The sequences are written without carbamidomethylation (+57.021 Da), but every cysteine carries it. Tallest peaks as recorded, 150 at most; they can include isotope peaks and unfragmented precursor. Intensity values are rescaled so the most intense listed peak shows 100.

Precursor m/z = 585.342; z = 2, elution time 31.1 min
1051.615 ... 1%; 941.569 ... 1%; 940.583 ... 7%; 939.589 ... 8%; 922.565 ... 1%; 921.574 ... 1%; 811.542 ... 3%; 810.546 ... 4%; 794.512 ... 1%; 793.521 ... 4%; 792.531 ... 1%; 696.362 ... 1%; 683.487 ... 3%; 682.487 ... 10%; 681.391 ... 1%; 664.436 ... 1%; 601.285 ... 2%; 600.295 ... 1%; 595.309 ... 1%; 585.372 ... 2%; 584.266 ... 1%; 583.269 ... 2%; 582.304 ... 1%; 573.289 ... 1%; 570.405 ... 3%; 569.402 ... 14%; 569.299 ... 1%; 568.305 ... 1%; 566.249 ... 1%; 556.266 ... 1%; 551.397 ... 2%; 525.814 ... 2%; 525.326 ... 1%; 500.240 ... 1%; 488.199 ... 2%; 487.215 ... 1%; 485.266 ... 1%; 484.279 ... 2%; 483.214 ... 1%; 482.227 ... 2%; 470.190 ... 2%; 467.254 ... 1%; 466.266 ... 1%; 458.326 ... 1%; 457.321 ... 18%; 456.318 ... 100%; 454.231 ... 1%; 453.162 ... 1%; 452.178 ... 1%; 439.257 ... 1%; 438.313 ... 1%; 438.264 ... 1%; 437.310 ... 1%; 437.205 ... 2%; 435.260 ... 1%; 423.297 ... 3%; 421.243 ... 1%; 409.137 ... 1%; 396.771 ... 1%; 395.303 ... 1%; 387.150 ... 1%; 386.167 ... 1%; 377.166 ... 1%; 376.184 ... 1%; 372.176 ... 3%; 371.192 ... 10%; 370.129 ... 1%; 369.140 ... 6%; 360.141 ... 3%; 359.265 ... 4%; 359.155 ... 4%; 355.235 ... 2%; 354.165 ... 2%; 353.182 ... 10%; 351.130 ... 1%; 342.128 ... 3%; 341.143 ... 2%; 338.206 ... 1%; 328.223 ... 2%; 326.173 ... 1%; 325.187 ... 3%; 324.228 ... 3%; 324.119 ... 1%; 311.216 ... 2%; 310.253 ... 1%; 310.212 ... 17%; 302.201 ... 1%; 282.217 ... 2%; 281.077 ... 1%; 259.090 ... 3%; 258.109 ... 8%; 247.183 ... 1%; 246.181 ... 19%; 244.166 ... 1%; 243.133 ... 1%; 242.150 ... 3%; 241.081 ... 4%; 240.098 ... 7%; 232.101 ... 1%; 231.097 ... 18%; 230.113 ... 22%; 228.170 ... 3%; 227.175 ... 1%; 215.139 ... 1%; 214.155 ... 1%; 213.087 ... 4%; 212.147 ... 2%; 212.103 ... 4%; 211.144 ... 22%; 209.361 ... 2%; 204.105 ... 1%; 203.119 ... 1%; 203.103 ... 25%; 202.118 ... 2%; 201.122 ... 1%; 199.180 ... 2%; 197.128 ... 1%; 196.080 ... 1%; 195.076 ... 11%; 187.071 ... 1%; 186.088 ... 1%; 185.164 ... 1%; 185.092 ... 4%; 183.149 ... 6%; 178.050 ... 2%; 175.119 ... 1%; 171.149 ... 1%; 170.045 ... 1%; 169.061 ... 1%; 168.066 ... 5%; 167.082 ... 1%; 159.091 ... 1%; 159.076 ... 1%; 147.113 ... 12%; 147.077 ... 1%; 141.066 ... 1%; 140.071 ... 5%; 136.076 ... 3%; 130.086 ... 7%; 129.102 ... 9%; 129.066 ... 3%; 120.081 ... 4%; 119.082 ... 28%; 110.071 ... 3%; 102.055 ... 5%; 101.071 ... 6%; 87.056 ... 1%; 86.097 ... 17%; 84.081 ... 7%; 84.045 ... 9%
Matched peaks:
- y1 +K, 147.113
- y2 +V, 246.181
- y3 +L, 359.265
- y4 +P, 456.318
- y5 +I, 569.402
- y6 +L, 682.487
- y7 +Q, 810.546
- y8 +E, 939.589
- b2 +TQ[Deamidated], 231.097
- b3 +E, 360.141
- b4 +Q, 488.199
- b5 +L, 601.285
- y1-18, 129.102
- y1-17, 130.086
- y2-18, 228.170
- y7-17, 793.521
- y8-18, 921.574
- y8-17, 922.565
- y9-18^2+, 525.814
- b2-18, 213.087
- b3-18, 342.128
- b4-18, 470.190
- b5-18, 583.269
- b6-18, 696.362
- a2, 203.103
- a5, 573.289
- internal IP-28, 183.149
- internal LI-28, 199.180
- internal IP, 211.144
- internal QL-28, 214.155
- internal LI, 227.175
- internal EQ-28, 230.113
- internal EQ-18, 240.098
- internal QL, 242.150
- internal EQ, 258.109
- internal PLV, 310.212
- internal LIP, 324.228
- internal EQL-18, 353.182
- internal QLI, 355.235
- internal Q[Deamidated]EQ-18, 369.140
- internal EQL, 371.192
- internal Q[Deamidated]EQ, 387.150
- internal IPLV, 423.297
- internal LIPL, 437.310
- internal EQLI, 484.279
- imm E-18, 84.045
- imm K-17, 84.081
- imm L/I, 86.097
- imm Q, 101.071
- imm E, 102.055
- a2 13C, 204.105
- internal IP 13C, 212.147
- b2 13C, 232.101
- y2 13C, 247.183
- internal PLV 13C, 311.216
- y4 13C, 457.321
- y4 13C2, 458.326
- y5 13C, 570.405
- y6 13C, 683.487
- y7 13C, 811.542
Match: TQ[Deamidated]EQLIPLVK (very likely); else TQEQLIPLVK isolated at M+1 (long shot)
A deamidated peptide is hard to tell from a heavier isotope of the unmodified one.
Mods: deamidation on Q2; Chemical formula: C53H92N12O17; Calculated mass: 1168.6703 Da; Explained intensity: 73%; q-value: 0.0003; Precursor neutral mass: 1168.669 Da

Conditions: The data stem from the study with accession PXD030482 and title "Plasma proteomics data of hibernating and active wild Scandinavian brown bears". The sample is from Ursus arctos arctos. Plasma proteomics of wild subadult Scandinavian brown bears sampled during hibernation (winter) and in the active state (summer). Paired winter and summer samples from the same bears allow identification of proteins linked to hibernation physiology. Recorded for this sample: material: blood plasma (EDTA); extract: 50K MWCO filter permeate. Protein cleavage by trypsin. Fragment spectra were generated by HCD and measured on Q Exactive HF.